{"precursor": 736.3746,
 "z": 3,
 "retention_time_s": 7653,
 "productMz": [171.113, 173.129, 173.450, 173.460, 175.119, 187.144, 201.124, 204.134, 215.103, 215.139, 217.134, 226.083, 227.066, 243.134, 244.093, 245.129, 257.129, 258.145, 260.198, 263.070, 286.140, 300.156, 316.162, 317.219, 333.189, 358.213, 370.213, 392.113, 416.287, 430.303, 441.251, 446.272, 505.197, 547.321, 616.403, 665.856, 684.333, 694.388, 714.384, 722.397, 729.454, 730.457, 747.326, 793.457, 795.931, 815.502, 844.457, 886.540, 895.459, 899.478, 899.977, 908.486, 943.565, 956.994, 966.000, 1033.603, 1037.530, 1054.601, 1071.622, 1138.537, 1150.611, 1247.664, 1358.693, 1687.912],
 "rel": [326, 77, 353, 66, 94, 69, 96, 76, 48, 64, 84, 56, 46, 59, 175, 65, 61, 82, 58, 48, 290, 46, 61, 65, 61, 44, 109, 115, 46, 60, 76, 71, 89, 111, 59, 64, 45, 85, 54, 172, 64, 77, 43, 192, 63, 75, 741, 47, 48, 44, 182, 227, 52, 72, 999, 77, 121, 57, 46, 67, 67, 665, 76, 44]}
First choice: DM[Oxidation]ELIELNEAFAAQSLGVIK (0.90)
Mods: oxidation on M2; Molecular formula: C97H159N23O33S; Error: -7.8 ppm; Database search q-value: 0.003; Source protein: Acetyl-CoA C-acetyltransferase (atoB, D5RE94); Protein positions: 310-329; Protein's organism: Fusobacterium nucleatum; Precursor neutral mass: 2206.102 Da; Order taken from the database: D1-M2, I5-E6, L7-A10, A13-Q14, S15-L16, G17-V18, I19-K20
Annotation: 260.198 (y2), 416.287 (y4), 616.403 (y6), 815.502 (y8), 886.540 (y9), 1033.603 (y10), 263.070 (b2), 392.113 (b3), 505.197 (b4), 747.326 (b6), 665.856 (y13-NH3++), 722.397 (y14-NH3++)

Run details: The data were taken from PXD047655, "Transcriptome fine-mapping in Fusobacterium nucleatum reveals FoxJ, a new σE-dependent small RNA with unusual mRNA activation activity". Sample source (organism): Fusobacterium nucleatum subsp. nucleatum ATCC 23726. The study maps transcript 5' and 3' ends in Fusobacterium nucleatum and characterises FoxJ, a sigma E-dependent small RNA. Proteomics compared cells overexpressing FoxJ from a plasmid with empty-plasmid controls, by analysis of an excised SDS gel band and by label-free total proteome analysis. Experimental condition: strain: ATCC 23726; material: cells; genome: NZ_CP028109.1. The protease here was trypsin. The peptide ions were fragmented by HCD; the mass spectrometer was Orbitrap Fusion.